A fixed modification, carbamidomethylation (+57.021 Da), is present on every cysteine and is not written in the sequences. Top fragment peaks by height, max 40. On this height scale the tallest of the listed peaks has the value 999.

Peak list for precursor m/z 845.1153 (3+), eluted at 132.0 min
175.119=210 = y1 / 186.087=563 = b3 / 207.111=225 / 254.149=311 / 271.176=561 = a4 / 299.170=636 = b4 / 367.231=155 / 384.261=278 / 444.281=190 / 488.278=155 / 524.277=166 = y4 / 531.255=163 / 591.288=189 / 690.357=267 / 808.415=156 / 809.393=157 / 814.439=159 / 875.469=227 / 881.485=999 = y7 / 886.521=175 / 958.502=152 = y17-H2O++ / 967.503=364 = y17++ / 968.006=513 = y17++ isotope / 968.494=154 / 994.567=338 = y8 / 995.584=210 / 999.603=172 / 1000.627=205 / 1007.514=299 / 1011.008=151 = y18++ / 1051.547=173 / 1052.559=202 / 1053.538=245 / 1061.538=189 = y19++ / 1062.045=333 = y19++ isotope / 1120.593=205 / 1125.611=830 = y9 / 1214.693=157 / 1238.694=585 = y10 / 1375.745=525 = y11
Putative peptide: GGALLTSPSGPGYHIMLPFITTFR [99%]
Modified residues: none | Theoretical neutral mass: 2532.3199 Da | Protein match: Erlin-1 (ERLIN1, O75477) | Species: Homo sapiens | Residues whose order the peaks leave open: G1-A3, P8-Y13, P18-I20, T21-F23

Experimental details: The sample was sourced from Homo sapiens. The protein sample was treated with trypsin for digestion. Recorded on Q Exactive HF.